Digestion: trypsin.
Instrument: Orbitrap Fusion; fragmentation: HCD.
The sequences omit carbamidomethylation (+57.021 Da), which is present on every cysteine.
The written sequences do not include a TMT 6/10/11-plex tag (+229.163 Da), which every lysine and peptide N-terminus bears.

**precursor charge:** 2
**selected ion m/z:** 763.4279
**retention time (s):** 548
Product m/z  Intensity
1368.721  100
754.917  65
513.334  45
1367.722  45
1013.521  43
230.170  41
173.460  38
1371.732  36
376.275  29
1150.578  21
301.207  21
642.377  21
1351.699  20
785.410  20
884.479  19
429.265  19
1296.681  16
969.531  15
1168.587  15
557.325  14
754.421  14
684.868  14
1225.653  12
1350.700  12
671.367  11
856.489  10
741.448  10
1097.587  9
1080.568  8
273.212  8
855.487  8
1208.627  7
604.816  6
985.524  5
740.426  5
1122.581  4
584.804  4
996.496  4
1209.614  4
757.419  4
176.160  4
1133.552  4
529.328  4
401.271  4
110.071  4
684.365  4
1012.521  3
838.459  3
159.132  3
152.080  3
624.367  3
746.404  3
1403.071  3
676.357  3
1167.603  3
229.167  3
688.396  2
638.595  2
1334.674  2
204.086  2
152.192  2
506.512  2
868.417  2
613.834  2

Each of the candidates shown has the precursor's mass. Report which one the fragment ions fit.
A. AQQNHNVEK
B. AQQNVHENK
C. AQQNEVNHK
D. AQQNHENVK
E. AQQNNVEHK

E; AQQNNVEHK. The matched b and y ions number 10 for A, 10 for B, 12 for C, 10 for D and 16 for E.

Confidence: confident
Fragment ions:
Imm-H 110.071
intact tag 230.170
a1 273.212
b1 301.207
y1 376.275
a2 401.271
b2 429.265
y2 513.334
a3 529.328
b3 557.325
y8-NH3²⁺ 604.816
y3-H2O 624.367
y3 642.377
b4 671.367
y4 741.448
prec-H2O²⁺ 754.421
prec-NH3²⁺ 754.917
a5 757.419
b5 785.410
y5-NH3 838.459
y5 855.487
a6 856.489
b6 884.479
y6 969.531
a7 985.524
b7-NH3 996.496
b7 1013.521
y7-NH3 1080.568
y7 1097.587
a8 1122.581
b8-NH3 1133.552
b8 1150.578
y8-NH3 1208.627
y8 1225.653